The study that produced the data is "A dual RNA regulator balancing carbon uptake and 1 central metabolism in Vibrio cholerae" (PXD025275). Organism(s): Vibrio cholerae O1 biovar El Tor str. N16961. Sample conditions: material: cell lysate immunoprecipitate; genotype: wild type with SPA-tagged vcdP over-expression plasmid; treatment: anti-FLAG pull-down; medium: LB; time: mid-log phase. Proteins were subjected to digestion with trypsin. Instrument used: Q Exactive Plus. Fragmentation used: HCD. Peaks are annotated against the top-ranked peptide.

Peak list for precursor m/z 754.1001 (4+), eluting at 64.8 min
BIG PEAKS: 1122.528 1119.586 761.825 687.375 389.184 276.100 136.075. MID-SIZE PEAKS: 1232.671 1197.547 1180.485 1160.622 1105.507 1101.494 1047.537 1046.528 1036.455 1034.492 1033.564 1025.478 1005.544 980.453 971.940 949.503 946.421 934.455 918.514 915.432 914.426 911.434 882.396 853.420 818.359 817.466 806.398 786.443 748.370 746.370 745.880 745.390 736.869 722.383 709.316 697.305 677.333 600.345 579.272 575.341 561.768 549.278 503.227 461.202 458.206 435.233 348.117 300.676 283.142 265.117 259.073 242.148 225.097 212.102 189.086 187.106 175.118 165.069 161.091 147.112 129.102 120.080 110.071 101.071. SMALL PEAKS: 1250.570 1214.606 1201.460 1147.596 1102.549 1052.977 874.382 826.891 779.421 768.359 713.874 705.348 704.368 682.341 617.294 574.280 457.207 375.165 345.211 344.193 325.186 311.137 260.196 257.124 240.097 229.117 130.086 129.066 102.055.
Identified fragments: y1+ +R = 175.118 | y3+ +PY = 435.233 | y4+ +N = 549.278 | y5+ +Q = 677.333 | y6+ +A = 748.370 | y7+ +Y = 911.434 | y8+ +N = 1025.478 | y9+ +P = 1122.528 | y9++ = 561.768 | y12++ +LQQ = 746.370 | b2+ +SH = 225.097 | b6+ = 709.316 | b8+ +RD = 980.453 | b12++ = 697.305 | b13++ +E = 761.825 | b15++ +LQ = 882.396 | b16++ +Q = 946.421 | y9-NH3+ = 1105.507 | internal-PNY = 375.165 | imm(Q) = 101.071 | imm(E) = 102.055 | imm(H) = 110.071 | imm(Y) = 136.075
Best hit: SHENQLRDPNSDELQQPNYAQNPYR
Estimated probability: 0.99
Formula: C126H189N41O46 | Theoretical neutral mass: 3012.3710 Da | Precursor error: +0.1 ppm | Matched intensity: 34% | Cleavages seen: 14 of 24 | Protein's organism: Vibrio cholerae | Measured neutral mass: 3012.371 Da | Order not fixed by the main ion series: S1-H2, E3-L6, R7-D8, P9-D12, L14-Q15, P23-Y24